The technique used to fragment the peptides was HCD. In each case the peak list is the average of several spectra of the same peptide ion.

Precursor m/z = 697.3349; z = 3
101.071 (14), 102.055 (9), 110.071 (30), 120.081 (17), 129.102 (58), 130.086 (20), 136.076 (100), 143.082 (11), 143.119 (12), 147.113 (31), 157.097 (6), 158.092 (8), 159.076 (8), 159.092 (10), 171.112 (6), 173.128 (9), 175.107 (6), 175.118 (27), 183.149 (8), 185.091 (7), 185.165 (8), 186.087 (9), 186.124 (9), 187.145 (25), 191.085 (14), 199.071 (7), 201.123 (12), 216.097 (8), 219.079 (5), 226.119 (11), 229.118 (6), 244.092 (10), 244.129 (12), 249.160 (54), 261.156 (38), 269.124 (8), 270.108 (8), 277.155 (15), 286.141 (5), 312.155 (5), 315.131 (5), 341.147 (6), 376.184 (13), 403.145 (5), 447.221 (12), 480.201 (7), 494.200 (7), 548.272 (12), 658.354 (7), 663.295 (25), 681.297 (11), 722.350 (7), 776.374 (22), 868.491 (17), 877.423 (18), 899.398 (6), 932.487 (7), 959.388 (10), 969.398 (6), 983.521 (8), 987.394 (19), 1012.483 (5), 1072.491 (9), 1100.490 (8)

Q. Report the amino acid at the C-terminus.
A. Residue: lysine (K).

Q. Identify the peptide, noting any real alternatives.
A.
#1 LYTTNADGELITIDTADNK and a sodium ion in place of a proton (+21.982 Da), position not fixed by the fragments (0.99)

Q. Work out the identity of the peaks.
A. E immonium at 102.055 | y1-H2O at 129.102 | y1-NH3 at 130.086 | Y immonium at 136.076 | y1 at 147.113 | int(NA-CO) at 158.092 | int(NA) at 186.087 | int(ID-CO) at 201.123 | int(TN) at 216.097 | int(ID) at 229.118 | y2-NH3 at 244.129 | a2 at 249.160 | y2 at 261.156 | b2 at 277.155 | y3 at 376.184 | int(DTAD) at 403.145 | y4 at 447.221 | y5 at 548.272 | y6 at 663.295 | y7 at 776.374 | y8 at 877.423 | b9-H2O at 969.398 | b9 at 987.394 | a10 at 1072.491 | b10 at 1100.490

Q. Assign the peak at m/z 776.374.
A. It is y7 at m/z 776.374: the last 7 residues (IDTADNK), charge 1+.

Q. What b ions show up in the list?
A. b2, b9 and b10.

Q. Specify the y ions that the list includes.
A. y1, y2, y3, y4, y5, y6, y7 and y8.